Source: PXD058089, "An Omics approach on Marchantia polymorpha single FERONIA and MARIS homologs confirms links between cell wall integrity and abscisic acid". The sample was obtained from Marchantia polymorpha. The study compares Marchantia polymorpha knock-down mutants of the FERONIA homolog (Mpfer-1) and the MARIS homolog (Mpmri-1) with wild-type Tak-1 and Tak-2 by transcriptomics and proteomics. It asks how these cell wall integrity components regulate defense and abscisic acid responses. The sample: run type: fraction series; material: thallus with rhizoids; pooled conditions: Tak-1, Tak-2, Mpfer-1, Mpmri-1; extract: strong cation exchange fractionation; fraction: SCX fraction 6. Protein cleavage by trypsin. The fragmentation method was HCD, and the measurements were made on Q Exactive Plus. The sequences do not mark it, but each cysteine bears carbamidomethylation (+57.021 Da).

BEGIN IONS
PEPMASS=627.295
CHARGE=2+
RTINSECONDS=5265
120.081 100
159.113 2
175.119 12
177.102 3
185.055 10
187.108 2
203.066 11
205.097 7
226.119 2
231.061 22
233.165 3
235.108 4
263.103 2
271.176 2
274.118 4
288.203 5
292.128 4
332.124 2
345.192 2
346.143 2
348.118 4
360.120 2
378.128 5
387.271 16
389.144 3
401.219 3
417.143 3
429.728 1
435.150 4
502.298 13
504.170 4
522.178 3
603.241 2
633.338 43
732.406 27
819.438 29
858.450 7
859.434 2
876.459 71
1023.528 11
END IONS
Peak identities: y1 = 175.119; y2 = 288.203; y3 = 387.271; y4 = 502.298; y5 = 633.338; y6 = 732.406; y7 = 819.438; y8 = 876.459; y9 = 1023.528; b2 = 231.061; b3 = 378.128; b4 = 435.150; b5 = 522.178; y2-NH3 = 271.176; y7-H2O(2+) = 401.219; y8-H2O = 858.450; y8-NH3 = 859.434; y8-H2O(2+) = 429.728; b3-H2O = 360.120; b4-H2O = 417.143; b5-H2O = 504.170; b6-H2O = 603.241; a2 = 203.066; int. SV-CO = 159.113; int. FG-CO = 177.102; int. SV = 187.108; int. FG = 205.097; int. DF-CO = 235.108; int. DF = 263.103; int. FGS-H2O = 274.118; int. FGS = 292.128; int. VMD = 346.143; imm. F = 120.081
Putative peptide: DDFGSVMDVLR
Confidence: confident, 99%
Modifications: none | Theoretical neutral mass: 1252.5758 Da | Matched intensity: 94% | Backbone bonds with an ion: 9 of 10 | Neutral mass: 1252.575 Da